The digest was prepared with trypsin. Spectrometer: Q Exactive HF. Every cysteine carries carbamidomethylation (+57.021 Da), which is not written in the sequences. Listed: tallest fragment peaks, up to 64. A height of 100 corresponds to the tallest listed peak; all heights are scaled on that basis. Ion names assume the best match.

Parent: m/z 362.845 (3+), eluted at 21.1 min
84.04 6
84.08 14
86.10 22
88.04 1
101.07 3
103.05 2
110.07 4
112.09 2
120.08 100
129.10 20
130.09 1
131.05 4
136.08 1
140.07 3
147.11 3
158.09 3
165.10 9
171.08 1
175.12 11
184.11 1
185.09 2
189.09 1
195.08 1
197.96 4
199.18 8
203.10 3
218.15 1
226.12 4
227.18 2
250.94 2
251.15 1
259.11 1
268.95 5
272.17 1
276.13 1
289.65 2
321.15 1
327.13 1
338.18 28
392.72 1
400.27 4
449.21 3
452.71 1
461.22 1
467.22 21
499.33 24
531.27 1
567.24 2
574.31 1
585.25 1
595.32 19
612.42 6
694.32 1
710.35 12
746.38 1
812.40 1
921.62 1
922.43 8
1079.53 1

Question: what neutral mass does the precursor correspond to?
1085.513 Da, calculated as (m/z − 1.00728) × 3.

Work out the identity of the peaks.
y1 at 175.12, y2 at 338.18, y3 at 467.22, y4 at 595.32, y5 at 710.35, b2 at 276.13, y1-NH3 at 158.09, y2-NH3 at 321.15, y3-H2O at 449.21, y4-NH3++ at 289.65, y7-NH3 at 922.43, y7-H2O++ at 461.22, b2-NH3 at 259.11, imm. E-H2O at 84.04, imm. K-NH3 at 84.08, imm. D at 88.04, imm. Q at 101.07, imm. R-NH3 at 112.09, imm. F at 120.08, imm. Y at 136.08

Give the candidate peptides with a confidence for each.
FQTDKEYR
Conf.: confident, 99%
Lower-ranked matches: none

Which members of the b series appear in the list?
b2.

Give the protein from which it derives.
Gynecophoral canal protein (A0A3Q0KVH0), residues 447 to 454; number of other genes with the same peptide: 1.

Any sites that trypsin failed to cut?
Yes, 1; the enzyme did not cut after K5.

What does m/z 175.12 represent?
The peak at m/z 175.12 is assigned to y1, which represents the last residue (R), charge 1+.